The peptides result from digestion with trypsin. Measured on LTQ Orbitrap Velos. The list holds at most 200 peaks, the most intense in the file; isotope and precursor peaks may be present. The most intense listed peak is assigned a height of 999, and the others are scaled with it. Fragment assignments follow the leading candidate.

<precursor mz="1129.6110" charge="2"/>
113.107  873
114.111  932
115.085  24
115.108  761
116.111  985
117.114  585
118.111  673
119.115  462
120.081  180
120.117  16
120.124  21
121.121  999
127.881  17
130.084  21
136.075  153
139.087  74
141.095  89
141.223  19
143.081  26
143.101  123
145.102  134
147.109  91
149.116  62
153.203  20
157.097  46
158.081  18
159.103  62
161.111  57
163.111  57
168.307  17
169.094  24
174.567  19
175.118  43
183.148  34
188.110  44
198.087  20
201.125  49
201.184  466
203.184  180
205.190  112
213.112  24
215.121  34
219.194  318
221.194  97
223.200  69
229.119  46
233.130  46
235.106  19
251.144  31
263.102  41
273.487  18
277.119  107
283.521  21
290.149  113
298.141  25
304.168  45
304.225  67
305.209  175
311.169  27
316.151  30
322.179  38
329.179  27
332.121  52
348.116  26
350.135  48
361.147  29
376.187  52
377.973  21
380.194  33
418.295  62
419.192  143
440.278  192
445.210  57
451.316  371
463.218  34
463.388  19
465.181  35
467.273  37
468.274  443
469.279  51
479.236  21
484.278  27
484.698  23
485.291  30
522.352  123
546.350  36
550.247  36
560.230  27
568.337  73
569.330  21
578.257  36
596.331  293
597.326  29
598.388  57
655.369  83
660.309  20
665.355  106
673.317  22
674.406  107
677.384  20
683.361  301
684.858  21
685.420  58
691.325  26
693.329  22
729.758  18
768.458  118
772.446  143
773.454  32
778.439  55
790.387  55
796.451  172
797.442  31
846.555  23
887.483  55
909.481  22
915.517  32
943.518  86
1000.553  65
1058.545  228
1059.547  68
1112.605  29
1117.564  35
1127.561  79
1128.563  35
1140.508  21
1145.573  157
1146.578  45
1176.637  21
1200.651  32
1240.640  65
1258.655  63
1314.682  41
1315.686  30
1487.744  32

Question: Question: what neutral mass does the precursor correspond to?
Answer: 2257.207 Da; that is (m/z − 1.00728) times 2.

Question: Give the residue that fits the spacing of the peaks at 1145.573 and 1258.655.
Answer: Subtraction gives 113.082, which matches the residue mass of leucine or isoleucine (L/I) (113.084).

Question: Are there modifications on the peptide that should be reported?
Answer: The answer is yes: an iTRAQ 8-plex tag on the N-terminus and an iTRAQ 8-plex tag on K14.

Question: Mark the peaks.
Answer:
mz,ion
113.107,reporter ion
114.111,reporter ion
115.108,reporter ion
116.111,reporter ion
117.114,reporter ion
118.111,reporter ion
119.115,reporter ion
120.117,reporter ion
121.121,reporter ion
136.075,Y immonium
229.119,int(LD)
235.106,int(YA)
263.102,int(FD)
298.141,int(DSI-18)
305.209,cleaved tag
311.169,int(QSL-18)
316.151,int(DSI)
329.179,int(QSL)
332.121,int(FDS-18)
350.135,int(FDS)
376.187,int(LFD)
440.278,a1
451.316,y1
463.218,int(SLFD)
468.274,b1
469.279,b1 isotope
522.352,y2
568.337,a2
596.331,b2
655.369,a3
665.355,b3-18
683.361,b3
685.420,y3
772.446,y4
773.454,y4 isotope
778.439,b4-18
796.451,b4
887.483,y5
915.517,a5
943.518,b5
1000.553,y6
1058.545,b6
1059.547,b6 isotope
1127.561,b7-18
1128.563,b7-18 isotope
1145.573,b7
1146.578,b7 isotope
1240.640,b8-18
1258.655,b8

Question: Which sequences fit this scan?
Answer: [iTRAQ8plex]-YQSLFDSILDSYAK[iTRAQ8plex] (prob. 99%)

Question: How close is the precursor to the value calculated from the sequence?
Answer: -0.8 ppm, based on a calculated m/z of 1129.6119.

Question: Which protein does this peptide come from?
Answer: PsbP C-terminal domain-containing protein (PTTT1_LOCUS47883, A0A8J9X9D9), residues 208 to 221.

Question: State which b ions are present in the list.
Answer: b1, b2, b3, b4, b5, b6, b7 and b8.

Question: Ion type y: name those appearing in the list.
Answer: y1, y2, y3, y4, y5 and y6.